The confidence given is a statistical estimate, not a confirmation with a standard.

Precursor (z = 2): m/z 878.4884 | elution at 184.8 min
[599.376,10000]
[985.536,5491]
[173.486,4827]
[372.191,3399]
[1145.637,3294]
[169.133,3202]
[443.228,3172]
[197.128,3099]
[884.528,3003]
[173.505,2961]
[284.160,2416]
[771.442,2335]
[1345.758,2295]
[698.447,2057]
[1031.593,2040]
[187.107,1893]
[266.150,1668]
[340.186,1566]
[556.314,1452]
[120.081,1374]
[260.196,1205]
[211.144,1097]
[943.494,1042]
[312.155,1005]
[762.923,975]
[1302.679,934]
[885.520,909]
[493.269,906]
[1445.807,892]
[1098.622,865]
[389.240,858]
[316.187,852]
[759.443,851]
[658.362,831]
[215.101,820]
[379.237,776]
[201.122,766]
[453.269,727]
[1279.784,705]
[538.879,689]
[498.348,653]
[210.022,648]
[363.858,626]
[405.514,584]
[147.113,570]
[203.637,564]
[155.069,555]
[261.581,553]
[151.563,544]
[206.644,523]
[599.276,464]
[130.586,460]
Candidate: DVPVSINFWVPIELK (confident)
Mods: none
Molecular formula: C85H130N18O22
Intensity explained: 54%
Organism: Mus musculus
Precursor neutral mass: 1754.962 Da
Order taken from the database: D1-V2, S5-I6, P11-I12
Explained peaks: [(120.081, "Imm-F"), (147.113, "y1"), (169.133, "internal VP-CO"), (187.107, "a2"), (197.128, "internal VP"), (201.122, "internal SI"), (211.144, "internal PI"), (215.101, "b2"), (260.196, "y2"), (284.160, "a3"), (312.155, "b3"), (340.186, "internal PIE"), (389.240, "y3"), (453.269, "internal PIEL"), (599.376, "y5"), (698.447, "y6"), (762.923, "y13-NH3++"), (771.442, "y13++"), (884.528, "y7"), (1031.593, "y8"), (1145.637, "y9"), (1345.758, "y11")]

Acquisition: The origin of the sample is Mus musculus. For digestion, trypsin was used. Fragmentation: HCD; instrument: Orbitrap Fusion Lumos.